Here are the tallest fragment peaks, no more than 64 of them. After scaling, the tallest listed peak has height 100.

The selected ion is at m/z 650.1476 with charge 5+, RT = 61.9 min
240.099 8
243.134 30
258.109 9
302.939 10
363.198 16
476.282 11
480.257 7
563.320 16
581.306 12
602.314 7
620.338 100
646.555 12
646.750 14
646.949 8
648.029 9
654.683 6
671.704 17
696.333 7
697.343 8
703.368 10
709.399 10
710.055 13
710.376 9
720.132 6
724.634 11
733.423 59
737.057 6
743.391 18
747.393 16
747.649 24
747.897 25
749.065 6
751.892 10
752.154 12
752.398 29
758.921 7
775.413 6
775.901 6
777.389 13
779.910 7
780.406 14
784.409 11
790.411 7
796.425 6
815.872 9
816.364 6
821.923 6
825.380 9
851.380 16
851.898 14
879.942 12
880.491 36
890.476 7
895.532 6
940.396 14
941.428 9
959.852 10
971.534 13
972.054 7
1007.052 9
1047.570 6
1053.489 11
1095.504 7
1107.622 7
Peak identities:
  363.198 y3
  476.282 y4
  563.320 y5
  620.338 y6
  733.423 y7
  880.491 y8
  1107.622 y10
  890.476 y16^2+
  243.134 b2
  602.314 y6-H2O
  646.555 precursor-H2O^5+
  646.750 precursor-NH3^5+
  646.949 precursor-NH3^5+ iso1
Ranking: {"LEQEEQQRLAELSKSNKQNLFLGSLTSR": "probable"}
Theoretical neutral mass: 3245.7004 Da
Precursor error: +0.4 ppm
Explained intensity: 37%
Cleavages seen: 9 of 27
From protein: Mitochondrial import inner membrane translocase subunit TIM50 (TIMM50, Q3ZCQ8)
Residues: 318-345

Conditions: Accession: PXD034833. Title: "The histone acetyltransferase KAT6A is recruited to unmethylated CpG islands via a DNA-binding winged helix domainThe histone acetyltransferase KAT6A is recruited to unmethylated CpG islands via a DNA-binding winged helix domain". Species sampled: Homo sapiens. The protease used was trypsin. Acquisition: HCD on Q Exactive HF.